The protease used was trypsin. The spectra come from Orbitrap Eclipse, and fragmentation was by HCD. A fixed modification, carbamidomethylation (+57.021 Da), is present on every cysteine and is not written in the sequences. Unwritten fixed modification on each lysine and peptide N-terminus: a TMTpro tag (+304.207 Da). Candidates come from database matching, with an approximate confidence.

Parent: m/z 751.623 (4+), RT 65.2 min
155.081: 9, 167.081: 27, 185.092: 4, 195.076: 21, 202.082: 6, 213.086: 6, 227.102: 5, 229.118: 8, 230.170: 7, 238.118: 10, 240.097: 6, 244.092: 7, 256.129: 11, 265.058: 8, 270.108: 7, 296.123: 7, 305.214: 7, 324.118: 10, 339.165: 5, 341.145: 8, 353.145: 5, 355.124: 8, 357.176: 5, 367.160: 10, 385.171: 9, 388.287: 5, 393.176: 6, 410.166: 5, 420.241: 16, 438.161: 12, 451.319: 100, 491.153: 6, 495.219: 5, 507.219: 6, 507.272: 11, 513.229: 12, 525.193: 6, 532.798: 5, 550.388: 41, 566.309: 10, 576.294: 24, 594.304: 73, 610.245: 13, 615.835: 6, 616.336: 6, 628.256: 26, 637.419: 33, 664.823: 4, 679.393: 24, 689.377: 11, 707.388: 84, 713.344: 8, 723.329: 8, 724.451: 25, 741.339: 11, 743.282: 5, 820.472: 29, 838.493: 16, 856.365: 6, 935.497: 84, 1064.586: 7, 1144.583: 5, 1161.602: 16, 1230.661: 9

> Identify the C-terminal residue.
That is lysine (K).

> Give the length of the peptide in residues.
It has 22 residues.

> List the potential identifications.
DSSIIDPGTEQDLPS[Phospho]PENSSVK, 0.99

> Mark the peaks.
| m/z | ion |
|---|---|
| 155.081 | PG internal |
| 185.092 | DP-CO internal |
| 202.082 | NS internal |
| 213.086 | DP internal |
| 227.102 | PE internal |
| 229.118 | ID internal |
| 238.118 | PGT-H2O internal |
| 244.092 | QD internal |
| 256.129 | PGT internal |
| 265.058 | PS[Phospho] internal |
| 270.108 | DPG internal |
| 305.214 | whole tag |
| 341.145 | PEN internal |
| 357.176 | QDL internal |
| 385.171 | PGTE internal |
| 420.241 | b1 |
| 451.319 | y1 |
| 491.153 | PS[Phospho]PE internal |
| 507.272 | b2 |
| 513.229 | PGTEQ internal |
| 532.798 | y7^2 |
| 550.388 | y2 |
| 566.309 | a3 |
| 576.294 | b3-H2O |
| 594.304 | b3 |
| 615.835 | y9-H3PO4^2 |
| 616.336 | y9-H3PO4^2+i |
| 628.256 | PGTEQD internal |
| 637.419 | y3 |
| 664.823 | y9^2 |
| 679.393 | a4 |
| 689.377 | b4-H2O |
| 707.388 | b4 |
| 724.451 | y4 |
| 820.472 | b5 |
| 838.493 | y5 |
| 935.497 | b6 |
| 1064.586 | y7 |
| 1230.661 | y9-H3PO4 |

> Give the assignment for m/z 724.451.
m/z 724.451 represents y4, namely the last 4 residues (SSVK), charge 1+.